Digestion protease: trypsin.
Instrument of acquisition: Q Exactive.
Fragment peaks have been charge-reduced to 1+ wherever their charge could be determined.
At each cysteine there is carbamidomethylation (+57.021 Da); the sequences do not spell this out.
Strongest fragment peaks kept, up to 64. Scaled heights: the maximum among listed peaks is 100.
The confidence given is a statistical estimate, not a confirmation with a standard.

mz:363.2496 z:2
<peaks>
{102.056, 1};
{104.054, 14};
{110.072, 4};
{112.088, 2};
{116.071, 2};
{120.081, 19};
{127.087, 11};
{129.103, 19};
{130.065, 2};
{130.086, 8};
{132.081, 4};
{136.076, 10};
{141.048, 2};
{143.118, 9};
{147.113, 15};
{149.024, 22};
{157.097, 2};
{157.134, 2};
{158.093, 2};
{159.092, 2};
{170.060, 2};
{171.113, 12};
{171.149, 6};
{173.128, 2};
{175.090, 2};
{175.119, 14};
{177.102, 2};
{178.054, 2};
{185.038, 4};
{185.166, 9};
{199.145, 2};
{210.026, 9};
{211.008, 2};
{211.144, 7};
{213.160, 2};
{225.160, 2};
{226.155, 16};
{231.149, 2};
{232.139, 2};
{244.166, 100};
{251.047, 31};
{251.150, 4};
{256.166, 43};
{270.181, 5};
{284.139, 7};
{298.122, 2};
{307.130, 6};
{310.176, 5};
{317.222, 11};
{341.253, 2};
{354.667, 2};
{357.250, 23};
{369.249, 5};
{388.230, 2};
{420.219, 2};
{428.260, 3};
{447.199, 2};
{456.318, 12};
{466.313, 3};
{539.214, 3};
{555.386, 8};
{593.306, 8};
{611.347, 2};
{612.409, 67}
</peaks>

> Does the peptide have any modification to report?
No reportable modification.

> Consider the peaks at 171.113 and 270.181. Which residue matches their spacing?
They sit 99.068 apart, and that matches valine (V) (residue mass 99.068).

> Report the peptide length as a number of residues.
Its length is 7 residues.

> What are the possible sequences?
LGVVLPK (confidence 99%)

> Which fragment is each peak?
y2: 244.166
y6: 612.409
internal-GVV: 256.166
y3: 357.250
y1-H2O: 129.103
y2-H2O: 226.155
y1: 147.113
b2: 171.113
y4: 456.318
a2: 143.118
internal-VL-CO: 185.166
y5: 555.386
y1-NH3: 130.086
internal-LP: 211.144
internal-VV-CO: 171.149
b4: 369.249
b3: 270.181
internal-GV: 157.097
internal-VV: 199.145
a4: 341.253
internal-VL: 213.160

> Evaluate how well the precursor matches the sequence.
The error is -0.1 ppm, given a calculated m/z of 363.2496.

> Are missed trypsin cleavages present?
Missed sites: 0.

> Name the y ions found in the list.
y1, y2, y3, y4, y5 and y6.